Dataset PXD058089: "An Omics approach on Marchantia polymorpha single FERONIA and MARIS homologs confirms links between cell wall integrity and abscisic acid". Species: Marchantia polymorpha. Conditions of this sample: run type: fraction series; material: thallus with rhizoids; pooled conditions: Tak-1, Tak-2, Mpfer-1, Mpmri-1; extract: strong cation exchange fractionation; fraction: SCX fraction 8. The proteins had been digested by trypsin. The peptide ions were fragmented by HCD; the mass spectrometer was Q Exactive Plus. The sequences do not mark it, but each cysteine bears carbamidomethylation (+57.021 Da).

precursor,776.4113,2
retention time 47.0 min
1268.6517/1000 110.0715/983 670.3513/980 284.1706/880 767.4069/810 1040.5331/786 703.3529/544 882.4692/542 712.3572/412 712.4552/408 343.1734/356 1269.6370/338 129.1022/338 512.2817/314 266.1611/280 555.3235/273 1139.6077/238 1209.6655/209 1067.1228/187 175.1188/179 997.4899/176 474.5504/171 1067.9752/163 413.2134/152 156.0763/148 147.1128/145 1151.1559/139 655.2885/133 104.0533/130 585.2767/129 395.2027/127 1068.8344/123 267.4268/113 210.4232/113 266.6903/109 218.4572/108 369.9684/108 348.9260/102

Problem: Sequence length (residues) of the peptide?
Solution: A total of 14 residues.

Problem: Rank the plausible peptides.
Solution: RADIVN[Deamidated]GVVDVEHK
Confidence: 99%

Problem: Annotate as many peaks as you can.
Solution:
imm H: 110.0715
y1-H2O: 129.1022
y1: 147.1128
y2-H2O: 266.1611
y2: 284.1706
b3: 343.1734
y3-H2O: 395.2027
y3: 413.2134
y4: 512.2817
b5: 555.3235
b6: 670.3513
b13^2: 703.3529
p-H2O^2: 767.4069
y8: 882.4692
y9: 997.4899
b10: 1040.5331
b11: 1139.6077
y11: 1209.6655
b12: 1268.6517

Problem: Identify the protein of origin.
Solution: Nucleosome assembly protein (Mp_6g17990, A0AAF6BT83), residues 105 to 118 (not unique: other genes encoding it, 1).